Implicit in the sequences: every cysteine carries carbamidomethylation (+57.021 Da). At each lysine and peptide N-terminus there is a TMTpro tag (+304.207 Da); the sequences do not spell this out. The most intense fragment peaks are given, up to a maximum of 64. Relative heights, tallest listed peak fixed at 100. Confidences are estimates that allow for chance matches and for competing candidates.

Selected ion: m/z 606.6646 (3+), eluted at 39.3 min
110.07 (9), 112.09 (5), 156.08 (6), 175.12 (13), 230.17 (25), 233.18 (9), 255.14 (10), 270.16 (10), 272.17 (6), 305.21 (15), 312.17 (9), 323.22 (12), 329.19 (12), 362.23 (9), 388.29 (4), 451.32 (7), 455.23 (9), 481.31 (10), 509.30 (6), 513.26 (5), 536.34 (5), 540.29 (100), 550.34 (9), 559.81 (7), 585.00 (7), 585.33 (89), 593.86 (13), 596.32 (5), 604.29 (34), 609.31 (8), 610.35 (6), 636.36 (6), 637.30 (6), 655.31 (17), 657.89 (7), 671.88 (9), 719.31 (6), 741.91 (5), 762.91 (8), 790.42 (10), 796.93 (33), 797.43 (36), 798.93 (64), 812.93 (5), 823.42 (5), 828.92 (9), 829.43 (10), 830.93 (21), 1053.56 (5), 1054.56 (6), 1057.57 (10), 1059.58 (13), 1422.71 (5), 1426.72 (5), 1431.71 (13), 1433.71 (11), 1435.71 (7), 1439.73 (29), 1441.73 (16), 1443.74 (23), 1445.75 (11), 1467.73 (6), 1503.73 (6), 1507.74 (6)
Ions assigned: 175.12 -> y1 +R | 272.17 -> y2 +P | 329.19 -> y3 +G | 604.29 -> y6 +GAM(ox) | 719.31 -> y7 +D | 362.23 -> b1 +G | 509.30 -> b2 +F | 610.35 -> b3 +T | 550.34 -> b5^2 +GK | 636.36 -> b7^2 +DG | 671.88 -> b8^2 +A | 255.14 -> y2-NH3 | 312.17 -> y3-NH3 | 540.29 -> y6-CH4SO | 655.31 -> y7-CH4SO | 1439.73 -> y11-NH3 | 481.31 -> a2 | 585.33 -> precursor-CH4SO^3 | 112.09 -> immonium R-NH3 | 305.21 -> intact tag
Candidates: {"GFTGKDGAM(ox)GPR": "99%"}
Theoretical neutral mass: 1816.9751 Da; Explained intensity: 44%; Bonds covered: 10 of 11; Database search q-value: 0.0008; Precursor neutral mass: 1816.972 Da; Order not fixed by the main ion series: G4-K5

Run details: Species of origin: Homo sapiens. Digestion enzyme: trypsin. Tandem mass spectra were obtained on Orbitrap Exploris 480 by means of HCD fragmentation.